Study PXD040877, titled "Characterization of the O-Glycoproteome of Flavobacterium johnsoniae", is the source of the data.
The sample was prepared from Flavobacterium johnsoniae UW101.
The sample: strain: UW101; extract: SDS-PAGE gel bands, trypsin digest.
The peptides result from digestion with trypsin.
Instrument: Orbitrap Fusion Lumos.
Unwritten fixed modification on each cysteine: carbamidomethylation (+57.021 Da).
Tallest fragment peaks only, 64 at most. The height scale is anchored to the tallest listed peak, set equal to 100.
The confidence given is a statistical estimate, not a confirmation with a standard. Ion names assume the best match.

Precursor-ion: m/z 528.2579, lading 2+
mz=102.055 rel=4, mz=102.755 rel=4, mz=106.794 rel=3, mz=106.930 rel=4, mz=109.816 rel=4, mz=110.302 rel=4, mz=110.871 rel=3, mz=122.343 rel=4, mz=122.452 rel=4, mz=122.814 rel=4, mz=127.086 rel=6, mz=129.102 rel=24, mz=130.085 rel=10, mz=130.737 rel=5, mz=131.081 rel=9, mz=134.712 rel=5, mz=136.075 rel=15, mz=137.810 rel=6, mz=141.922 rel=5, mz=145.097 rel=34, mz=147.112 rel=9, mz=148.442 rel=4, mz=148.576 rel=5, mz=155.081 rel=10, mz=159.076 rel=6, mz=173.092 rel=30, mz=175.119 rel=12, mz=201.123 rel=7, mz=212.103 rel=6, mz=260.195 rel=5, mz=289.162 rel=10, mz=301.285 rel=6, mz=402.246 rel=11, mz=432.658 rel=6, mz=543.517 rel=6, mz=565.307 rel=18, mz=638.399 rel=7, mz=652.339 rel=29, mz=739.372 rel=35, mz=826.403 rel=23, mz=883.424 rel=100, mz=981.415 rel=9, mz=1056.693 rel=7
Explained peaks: 131.081 int(TG-CO) | 136.075 imm. Y | 145.097 a2 | 155.081 b2-H2O | 159.076 int(TG) | 173.092 b2 | 175.119 y1 | 212.103 b3-H2O | 289.162 y2 | 402.246 y3 | 565.307 y4 | 652.339 y5 | 739.372 y6 | 826.403 y7 | 883.424 y8
Interpretation: ATGSSSYINR - 99%
Modifications: none
Chemical formula: C43H70N14O17
Theoretical neutral mass: 1054.5043 Da
Mass error: -2.9 ppm
Share of listed intensity explained: 67%
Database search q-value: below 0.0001
Taxon: Flavobacterium johnsoniae
Measured neutral mass: 1054.501 Da